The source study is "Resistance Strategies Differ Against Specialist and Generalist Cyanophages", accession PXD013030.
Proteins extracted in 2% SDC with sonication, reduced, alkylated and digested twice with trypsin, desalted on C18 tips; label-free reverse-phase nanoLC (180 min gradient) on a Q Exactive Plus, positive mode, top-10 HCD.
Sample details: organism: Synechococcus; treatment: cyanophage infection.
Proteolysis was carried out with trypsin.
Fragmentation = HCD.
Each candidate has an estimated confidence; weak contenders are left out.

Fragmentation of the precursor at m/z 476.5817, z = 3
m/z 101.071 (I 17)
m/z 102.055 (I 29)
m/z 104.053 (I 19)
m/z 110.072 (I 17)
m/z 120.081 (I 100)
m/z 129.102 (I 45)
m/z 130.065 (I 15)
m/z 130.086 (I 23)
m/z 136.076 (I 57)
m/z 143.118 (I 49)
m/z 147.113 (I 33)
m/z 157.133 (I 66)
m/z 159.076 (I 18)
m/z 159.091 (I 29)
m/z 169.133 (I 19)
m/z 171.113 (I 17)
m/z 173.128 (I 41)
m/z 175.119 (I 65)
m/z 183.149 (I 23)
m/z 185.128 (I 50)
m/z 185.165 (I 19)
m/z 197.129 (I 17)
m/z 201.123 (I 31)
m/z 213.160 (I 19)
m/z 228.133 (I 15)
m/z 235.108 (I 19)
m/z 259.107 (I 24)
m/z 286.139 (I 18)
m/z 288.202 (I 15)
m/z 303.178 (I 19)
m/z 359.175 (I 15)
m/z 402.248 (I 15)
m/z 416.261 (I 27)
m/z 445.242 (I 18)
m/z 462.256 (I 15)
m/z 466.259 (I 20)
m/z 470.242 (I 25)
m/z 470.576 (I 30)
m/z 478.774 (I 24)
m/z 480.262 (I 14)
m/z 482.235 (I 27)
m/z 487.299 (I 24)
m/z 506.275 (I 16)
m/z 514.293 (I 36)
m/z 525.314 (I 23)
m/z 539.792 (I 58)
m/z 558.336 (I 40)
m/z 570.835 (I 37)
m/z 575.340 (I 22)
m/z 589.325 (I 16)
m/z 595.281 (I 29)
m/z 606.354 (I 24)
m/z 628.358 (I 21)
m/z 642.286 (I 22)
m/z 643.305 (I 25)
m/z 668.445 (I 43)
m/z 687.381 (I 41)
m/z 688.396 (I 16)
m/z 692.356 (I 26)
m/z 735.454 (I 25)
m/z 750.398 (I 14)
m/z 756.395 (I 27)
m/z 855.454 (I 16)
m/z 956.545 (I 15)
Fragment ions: 175.119: y1 +R | 303.178: y2 +Q | 416.261: y3 +I | 487.299: y4 +A | 558.336: y5 +A | 687.381: y6 +E | 359.175: b3 +MVQ | 642.286: b6 +PDA | 470.576: precursor-H2O+++ | 101.071: imm. Q | 102.055: imm. E | 104.053: imm. M
Top hit: MVQPDAVEAAIQR (0.99)
Mods: none | Molecular formula: C60H102N18O20S | Theoretical neutral mass: 1426.7238 Da | Precursor mass error: -0.4 ppm | Matched intensity: 20% | Bonds covered: 8 of 12 | Observed mass: 1426.723 Da | Order not fixed by the main ion series: M1-Q3, P4-A6